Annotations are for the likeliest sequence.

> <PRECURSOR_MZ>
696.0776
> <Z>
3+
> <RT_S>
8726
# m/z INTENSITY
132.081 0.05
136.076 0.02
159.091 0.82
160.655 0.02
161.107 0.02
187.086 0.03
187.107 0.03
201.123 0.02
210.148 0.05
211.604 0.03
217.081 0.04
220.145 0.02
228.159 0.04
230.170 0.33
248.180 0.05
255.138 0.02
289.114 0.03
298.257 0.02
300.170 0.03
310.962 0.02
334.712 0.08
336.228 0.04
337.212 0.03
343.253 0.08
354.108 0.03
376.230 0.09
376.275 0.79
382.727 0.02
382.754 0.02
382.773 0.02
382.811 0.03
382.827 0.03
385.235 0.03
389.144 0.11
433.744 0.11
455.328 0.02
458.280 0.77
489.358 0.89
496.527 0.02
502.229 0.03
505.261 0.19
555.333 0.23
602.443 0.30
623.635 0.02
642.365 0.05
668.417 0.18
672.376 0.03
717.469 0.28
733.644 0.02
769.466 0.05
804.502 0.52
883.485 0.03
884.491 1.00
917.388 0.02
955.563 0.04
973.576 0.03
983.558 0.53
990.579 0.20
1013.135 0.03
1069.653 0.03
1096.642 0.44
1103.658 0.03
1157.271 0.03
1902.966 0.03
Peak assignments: b_6 at 884.49, y_2 at 489.36, immonium W at 159.09, y_1 at 376.28, b_2 at 458.28, b_7 at 983.56, y_5 at 804.50, b_8 at 1096.64, intact tag at 230.17, y_3 at 602.44, y_4 at 717.47, b_3 at 555.33, y_6 at 990.58, b_4 at 668.42, int. WSD at 389.14, b_1 at 343.25, b_5 at 769.47, int. TD at 217.08, a_7 at 955.56, int. LW at 300.17, y_7 at 1103.66, int. LWSD at 502.23
Top candidate: (+229.16)-LDPLTDVLWSDILK(+229.16)
Estimated probability: 99%
Calculated mass: 2085.2127 Da; Precursor mass error: -0.8 ppm; Explained intensity: 83%; Backbone bonds with an ion: 13 of 13; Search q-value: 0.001; Protein: Acyl-CoA synthetase short-chain family member 3, mitochondrial (Dmel\CG6432, Q9VC92); Protein positions: 234-247; Species: Drosophila melanogaster

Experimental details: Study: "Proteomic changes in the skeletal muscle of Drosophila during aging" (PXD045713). The sample was sourced from Drosophila melanogaster. Sample details: run type: fraction series; strain: w1118; material: thorax (skeletal muscle), male; mixed conditions: age 1 week and 8 weeks; fraction: 2. Digested with trypsin. Instrument and fragmentation method: Orbitrap Fusion, HCD.